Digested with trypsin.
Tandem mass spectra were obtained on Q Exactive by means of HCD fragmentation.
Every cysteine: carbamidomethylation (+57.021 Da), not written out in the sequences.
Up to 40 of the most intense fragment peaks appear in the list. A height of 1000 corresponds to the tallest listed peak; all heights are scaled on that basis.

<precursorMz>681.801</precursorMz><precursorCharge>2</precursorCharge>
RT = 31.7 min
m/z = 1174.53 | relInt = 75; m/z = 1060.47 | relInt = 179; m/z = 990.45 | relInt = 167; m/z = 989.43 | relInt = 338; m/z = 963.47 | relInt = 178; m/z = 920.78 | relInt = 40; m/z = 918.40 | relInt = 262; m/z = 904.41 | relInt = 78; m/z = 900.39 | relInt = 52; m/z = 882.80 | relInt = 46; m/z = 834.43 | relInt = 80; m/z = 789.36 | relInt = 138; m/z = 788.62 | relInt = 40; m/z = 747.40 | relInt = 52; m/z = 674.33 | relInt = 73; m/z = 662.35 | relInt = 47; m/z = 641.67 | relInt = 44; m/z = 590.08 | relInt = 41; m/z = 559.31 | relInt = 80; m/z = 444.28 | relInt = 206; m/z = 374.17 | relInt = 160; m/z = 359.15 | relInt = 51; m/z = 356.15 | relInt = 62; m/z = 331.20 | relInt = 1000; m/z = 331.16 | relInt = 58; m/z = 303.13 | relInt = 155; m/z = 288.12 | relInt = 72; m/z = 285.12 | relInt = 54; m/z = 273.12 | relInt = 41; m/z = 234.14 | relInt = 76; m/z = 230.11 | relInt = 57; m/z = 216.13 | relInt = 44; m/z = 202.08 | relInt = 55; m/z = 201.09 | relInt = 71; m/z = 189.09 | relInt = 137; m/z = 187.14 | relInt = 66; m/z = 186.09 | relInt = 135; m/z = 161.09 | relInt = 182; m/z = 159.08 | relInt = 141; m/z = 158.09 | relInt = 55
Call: TSNAAEDDDLPSK (99%)
Molecular formula: C54H87N15O26
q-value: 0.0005
Precursor neutral mass: 1361.587 Da
Stretches of unproven order: T1-S2, S12-K13
Ion assignments: internal-NA-CO (158.09), a2 (161.09), internal-NA (186.09), b2 (189.09), internal-AE (201.09), internal-SN (202.08), y2-H2O (216.13), y2 (234.14), internal-SNA (273.12), b3-H2O (285.12), b3 (303.13), y3 (331.20), b4-H2O (356.15), b4 (374.17), y4 (444.28), y5 (559.31), y6 (674.33), y7 (789.36), y8-H2O (900.39), y8 (918.40), y9 (989.43), y10 (1060.47), y11 (1174.53)